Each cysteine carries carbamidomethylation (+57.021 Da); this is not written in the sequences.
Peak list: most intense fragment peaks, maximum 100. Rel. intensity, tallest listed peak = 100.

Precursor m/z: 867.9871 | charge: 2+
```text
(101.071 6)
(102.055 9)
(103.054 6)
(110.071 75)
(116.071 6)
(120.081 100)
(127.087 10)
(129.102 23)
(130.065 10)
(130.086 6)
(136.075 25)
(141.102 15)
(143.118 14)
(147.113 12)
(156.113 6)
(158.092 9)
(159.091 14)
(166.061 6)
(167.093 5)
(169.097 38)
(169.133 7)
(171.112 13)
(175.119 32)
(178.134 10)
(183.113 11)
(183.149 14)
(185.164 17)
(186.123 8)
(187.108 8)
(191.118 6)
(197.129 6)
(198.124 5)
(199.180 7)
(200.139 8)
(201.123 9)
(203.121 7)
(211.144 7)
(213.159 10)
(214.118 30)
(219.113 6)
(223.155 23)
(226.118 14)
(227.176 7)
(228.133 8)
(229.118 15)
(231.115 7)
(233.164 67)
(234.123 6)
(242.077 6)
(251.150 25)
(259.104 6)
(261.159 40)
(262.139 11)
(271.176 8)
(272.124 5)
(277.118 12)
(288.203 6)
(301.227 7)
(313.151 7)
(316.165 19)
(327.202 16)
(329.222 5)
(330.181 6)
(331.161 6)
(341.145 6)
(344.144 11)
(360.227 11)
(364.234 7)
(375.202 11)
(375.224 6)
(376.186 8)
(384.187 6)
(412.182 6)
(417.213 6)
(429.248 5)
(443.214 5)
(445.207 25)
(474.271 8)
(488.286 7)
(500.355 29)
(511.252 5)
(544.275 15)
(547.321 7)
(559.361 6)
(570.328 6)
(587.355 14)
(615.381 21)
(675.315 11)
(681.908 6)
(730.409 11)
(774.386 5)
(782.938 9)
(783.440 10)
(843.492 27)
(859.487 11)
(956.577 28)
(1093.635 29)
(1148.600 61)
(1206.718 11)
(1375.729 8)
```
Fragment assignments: {"immonium H": 110.071, "y1": 175.119, "y4": 500.355, "y9": 1093.635, "y8": 956.577, "y7": 843.492, "y5": 615.381, "a2": 143.118, "b2": 171.112, "y10": 1206.718, "y6": 730.409, "internal IDD": 344.144, "y14++ M+1": 783.440, "y1-NH3": 158.092, "y14++": 782.938, "y2-NH3": 271.176, "internal IHI": 364.234, "y9++": 547.321, "y12++": 681.908, "y2": 288.203, "b5-H2O": 412.182, "b6-H2O": 511.252, "internal IDDV": 443.214, "internal N[Deamidated]GV": 272.124}
First choice: VASN[Deamidated]GVIHIIDDVILR (confidence 98%)
Precursor mass error: -4.6 ppm
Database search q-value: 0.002
Neutral mass: 1733.960 Da
Order not shown by the fragments: V1-A2, S3-N4, G5-V6, V13-I14

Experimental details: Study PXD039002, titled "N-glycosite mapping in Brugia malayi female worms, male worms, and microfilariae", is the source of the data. The material is from Brugia malayi. Recorded for this sample: material: microfilariae; time: microfilariae; treatment: PNGase F deglycosylation in 18O water; extract: total tryptic peptides (no enrichment). Protease used: trypsin. Instrument = Q Exactive; fragmentation = HCD.